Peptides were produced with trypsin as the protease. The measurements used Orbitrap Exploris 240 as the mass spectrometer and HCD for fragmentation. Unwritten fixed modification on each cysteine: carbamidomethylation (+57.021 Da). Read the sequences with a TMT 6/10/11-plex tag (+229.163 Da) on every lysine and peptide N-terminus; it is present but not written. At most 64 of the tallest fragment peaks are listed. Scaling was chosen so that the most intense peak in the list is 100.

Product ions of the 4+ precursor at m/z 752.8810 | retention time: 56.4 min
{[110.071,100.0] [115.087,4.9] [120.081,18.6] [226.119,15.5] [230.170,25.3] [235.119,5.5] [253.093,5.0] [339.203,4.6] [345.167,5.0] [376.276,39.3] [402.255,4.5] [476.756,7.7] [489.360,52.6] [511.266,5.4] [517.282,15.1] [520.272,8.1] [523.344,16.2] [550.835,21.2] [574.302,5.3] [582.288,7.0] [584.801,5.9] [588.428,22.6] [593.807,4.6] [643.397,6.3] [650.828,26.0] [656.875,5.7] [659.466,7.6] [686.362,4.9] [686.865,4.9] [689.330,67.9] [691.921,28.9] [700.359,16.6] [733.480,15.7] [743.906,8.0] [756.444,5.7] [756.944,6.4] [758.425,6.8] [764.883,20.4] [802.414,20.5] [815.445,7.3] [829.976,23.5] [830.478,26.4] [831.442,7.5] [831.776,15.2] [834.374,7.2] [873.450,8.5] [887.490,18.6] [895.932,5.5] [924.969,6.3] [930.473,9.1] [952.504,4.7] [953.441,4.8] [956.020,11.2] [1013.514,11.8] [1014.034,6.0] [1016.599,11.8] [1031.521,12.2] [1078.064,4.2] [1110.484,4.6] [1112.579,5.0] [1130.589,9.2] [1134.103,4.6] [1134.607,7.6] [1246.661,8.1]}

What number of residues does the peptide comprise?
It has 23 residues.

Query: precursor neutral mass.
Taking the proton mass 1.00728 off the m/z and then multiplying by 4 gives 3007.495 Da.

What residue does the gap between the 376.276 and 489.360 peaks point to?
That is a gap of 113.084, so it matches leucine or isoleucine (L/I) (residue mass 113.084).

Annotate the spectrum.
376.276 (y1) | 489.360 (y2) | 588.428 (y3) | 659.466 (y4) | 1016.599 (y7) | 643.397 (b4) | 758.425 (b5) | 815.445 (b6) | 952.504 (b7) | 476.756 (b7++) | 520.272 (b8++) | 593.807 (b9++) | 650.828 (b10++) | 700.359 (b11++) | 764.883 (b12++) | 895.932 (b14++) | 953.441 (b15++) | 511.266 (b8-H2O++) | 584.801 (b9-H2O++) | 110.071 (Imm-H) | 120.081 (Imm-F) | 230.170 (cleaved tag)

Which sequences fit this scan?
{"SIVNN[+0.9840]GHSFNVEFDDSQDNAVLK": "very strong"}

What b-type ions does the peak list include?
b4, b5, b6, b7, b8, b9, b10, b11, b12, b14 and b15.

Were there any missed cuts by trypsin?
No missed sites.

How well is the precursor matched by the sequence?
Calculated m/z 752.8805 implies an error of +0.7 ppm.

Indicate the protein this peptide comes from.
Carbonic anhydrase 2 (Ca2, P00920), residues 58 to 80 (not unique: other genes encoding it, 1).